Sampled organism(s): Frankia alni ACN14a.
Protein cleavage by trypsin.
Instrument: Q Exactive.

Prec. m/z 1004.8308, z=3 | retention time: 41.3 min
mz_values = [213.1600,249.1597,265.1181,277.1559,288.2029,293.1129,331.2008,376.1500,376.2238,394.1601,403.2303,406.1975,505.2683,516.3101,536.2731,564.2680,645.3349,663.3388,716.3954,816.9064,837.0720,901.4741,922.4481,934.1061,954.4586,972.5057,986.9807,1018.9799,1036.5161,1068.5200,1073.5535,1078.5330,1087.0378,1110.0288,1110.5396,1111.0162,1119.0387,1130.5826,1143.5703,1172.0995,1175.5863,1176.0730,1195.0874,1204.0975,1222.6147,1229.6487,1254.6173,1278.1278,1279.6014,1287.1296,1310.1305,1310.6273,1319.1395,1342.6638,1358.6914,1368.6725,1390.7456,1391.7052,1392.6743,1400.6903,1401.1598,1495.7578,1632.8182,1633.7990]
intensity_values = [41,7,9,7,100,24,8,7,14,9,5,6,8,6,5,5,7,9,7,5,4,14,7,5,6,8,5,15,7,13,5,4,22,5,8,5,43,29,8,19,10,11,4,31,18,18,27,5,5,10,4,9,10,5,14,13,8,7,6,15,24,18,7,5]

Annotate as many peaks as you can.
213.1600 -> b2, 249.1597 -> LY-CO internal, 265.1181 -> YE-CO internal, 277.1559 -> LY internal, 288.2029 -> y2, 293.1129 -> YE internal, 376.1500 -> YET-H2O internal, 376.2238 -> b3, 394.1601 -> YET internal, 403.2303 -> y3, 406.1975 -> LYE internal, 505.2683 -> b4, 516.3101 -> y4, 645.3349 -> b6-H2O, 663.3388 -> b6, 716.3954 -> y6, 816.9064 -> y15^2, 901.4741 -> y8, 954.4586 -> y17^2, 972.5057 -> y9, 986.9807 -> y18-CH4SO^2, 1018.9799 -> y18^2, 1036.5161 -> y19-CH4SO^2, 1068.5200 -> y19^2, 1073.5535 -> y10, 1087.0378 -> y20-CH4SO^2, 1110.0288 -> y20-H2O^2, 1110.5396 -> y20-NH3^2, 1119.0387 -> y20^2, 1130.5826 -> y11, 1175.5863 -> y21^2, 1176.0730 -> b22-NH3^2, 1195.0874 -> y22-H2O^2, 1204.0975 -> y22^2, 1222.6147 -> y23-CH4SO^2, 1229.6487 -> y12, 1254.6173 -> y23^2, 1287.1296 -> y24-CH4SO^2, 1310.1305 -> y24-H2O^2, 1310.6273 -> y24-NH3^2, 1319.1395 -> y24^2, 1358.6914 -> y13, 1368.6725 -> y25-CH4SO^2, 1400.6903 -> y25^2, 1495.7578 -> y14, 1632.8182 -> y15

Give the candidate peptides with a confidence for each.
VLYETGITVEM(ox)QHHEVGTAGQAEIDIR
How sure: very high, 99%

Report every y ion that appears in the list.
y2, y3, y4, y6, y8, y9, y10, y11, y12, y13, y14, y15, y17, y18, y19, y20, y21, y22, y23, y24 and y25.

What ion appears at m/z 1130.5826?
mz=1130.5826; ion=y11; description=the last 11 residues (GTAGQAEIDIR), charge 1+